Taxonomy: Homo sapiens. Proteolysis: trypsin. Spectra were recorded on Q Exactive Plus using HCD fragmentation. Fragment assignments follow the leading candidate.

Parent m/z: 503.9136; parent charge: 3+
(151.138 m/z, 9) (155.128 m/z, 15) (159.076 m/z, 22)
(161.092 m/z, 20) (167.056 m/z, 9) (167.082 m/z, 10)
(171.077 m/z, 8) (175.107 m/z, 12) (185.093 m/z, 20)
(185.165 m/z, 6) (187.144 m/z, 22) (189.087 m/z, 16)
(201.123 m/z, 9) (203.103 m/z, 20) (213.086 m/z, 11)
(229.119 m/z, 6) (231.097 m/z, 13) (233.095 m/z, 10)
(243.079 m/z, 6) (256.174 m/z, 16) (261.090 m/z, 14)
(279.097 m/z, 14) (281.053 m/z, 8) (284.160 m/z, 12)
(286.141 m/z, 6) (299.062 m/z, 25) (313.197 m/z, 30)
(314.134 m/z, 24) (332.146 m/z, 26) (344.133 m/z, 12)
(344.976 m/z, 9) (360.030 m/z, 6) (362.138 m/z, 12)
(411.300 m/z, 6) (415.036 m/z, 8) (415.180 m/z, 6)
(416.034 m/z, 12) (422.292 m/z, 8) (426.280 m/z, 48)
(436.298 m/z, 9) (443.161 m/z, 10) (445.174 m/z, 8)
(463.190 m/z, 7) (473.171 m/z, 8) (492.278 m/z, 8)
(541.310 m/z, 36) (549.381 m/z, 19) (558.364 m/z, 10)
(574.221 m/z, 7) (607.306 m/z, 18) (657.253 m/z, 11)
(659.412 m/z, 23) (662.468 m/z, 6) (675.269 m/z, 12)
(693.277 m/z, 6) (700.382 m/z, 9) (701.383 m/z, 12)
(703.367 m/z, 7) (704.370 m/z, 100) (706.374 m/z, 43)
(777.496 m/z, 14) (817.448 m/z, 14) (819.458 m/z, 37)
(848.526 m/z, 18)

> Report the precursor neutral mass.
1508.719 Da [(m/z − 1.00728) × 3].

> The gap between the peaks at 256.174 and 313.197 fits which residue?
A gap of 57.023 fits glycine (G), residue mass 57.021.

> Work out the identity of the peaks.
155.128: y1 +K[Label:13C(6)15N(2)]
256.174: y2 +T
313.197: y3 +G
426.280: y4 +L
541.310: y5 +D
704.370: y6 +Y
817.448: y7 +I
203.103: b2 +TT
332.146: b3 +E
463.190: b4 +M
693.277: b6 +ET
185.093: b2-18
314.134: b3-18
445.174: b4-18
574.221: b5-18
675.269: b6-18
175.107: a2
159.076: internal GT
201.123: internal DL-28
213.086: internal TE-18
229.119: internal DL
231.097: internal TE
233.095: internal EM-28
243.079: internal EM-18
261.090: internal EM
279.097: internal YD
286.141: internal DLG
362.138: internal TEM

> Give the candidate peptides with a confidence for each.
TTEMETIYDLGTK[Label:13C(6)15N(2)] [firm, 99%]